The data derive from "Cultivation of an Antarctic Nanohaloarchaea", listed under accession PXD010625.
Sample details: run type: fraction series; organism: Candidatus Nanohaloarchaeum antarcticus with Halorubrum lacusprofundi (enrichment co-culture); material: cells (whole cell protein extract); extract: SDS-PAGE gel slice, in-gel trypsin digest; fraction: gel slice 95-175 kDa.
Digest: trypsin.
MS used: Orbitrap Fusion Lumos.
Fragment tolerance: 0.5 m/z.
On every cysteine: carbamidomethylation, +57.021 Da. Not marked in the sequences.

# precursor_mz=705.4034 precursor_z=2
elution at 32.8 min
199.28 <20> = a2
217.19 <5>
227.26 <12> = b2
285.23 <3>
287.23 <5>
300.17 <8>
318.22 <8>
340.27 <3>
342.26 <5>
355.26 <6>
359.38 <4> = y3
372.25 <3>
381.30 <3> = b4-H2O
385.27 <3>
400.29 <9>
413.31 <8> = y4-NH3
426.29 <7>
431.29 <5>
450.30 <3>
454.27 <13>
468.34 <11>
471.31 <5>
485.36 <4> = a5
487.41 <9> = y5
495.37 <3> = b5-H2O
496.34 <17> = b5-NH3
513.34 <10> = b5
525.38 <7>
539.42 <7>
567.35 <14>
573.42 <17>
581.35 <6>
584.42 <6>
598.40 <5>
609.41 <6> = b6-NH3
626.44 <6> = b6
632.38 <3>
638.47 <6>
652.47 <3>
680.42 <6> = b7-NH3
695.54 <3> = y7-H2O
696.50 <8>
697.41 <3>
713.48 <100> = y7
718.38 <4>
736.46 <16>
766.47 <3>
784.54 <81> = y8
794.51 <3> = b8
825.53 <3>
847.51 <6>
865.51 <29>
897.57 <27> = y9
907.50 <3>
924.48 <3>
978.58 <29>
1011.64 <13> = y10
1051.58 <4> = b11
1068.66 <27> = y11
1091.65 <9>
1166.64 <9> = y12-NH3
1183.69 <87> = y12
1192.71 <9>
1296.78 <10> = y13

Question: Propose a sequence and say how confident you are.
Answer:
1) ILDGNLAPEGAVLK (0.99)

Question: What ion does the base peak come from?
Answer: m/z 713.48 corresponds to y7, i.e. the last 7 residues (PEGAVLK), charge 1+.